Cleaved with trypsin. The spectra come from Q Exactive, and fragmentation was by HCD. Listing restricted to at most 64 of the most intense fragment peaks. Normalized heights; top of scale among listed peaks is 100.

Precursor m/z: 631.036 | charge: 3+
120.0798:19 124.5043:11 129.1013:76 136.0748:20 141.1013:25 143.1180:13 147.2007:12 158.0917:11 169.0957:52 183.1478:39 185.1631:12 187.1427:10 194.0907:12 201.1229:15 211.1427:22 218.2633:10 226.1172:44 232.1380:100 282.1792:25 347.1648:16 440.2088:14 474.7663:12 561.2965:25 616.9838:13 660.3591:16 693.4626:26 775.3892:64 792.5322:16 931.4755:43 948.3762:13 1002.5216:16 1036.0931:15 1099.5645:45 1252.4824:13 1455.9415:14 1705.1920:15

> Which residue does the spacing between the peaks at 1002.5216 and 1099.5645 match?
Here the gap is 97.0429, a match for proline (P) with its residue mass of 97.0528.

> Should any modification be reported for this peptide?
No, none to report.

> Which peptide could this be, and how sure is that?
IGKLPIAVPAGVDVTIDGR, 99%

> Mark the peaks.
141.10 b_3-H2O^2; 143.12 a_2; 158.09 y_1-NH3; 169.10 int. PA; 183.15 int. LP-CO; 201.12 int. VT; 211.14 int. LP; 226.12 int. PAG; 232.14 y_2; 282.18 b_3-NH3; 347.16 y_3; 440.21 int. PAGVD; 561.30 y_5; 660.36 y_6; 693.46 b_7; 775.39 y_7; 792.53 b_8; 931.48 y_9; 1002.52 y_10; 1099.56 y_11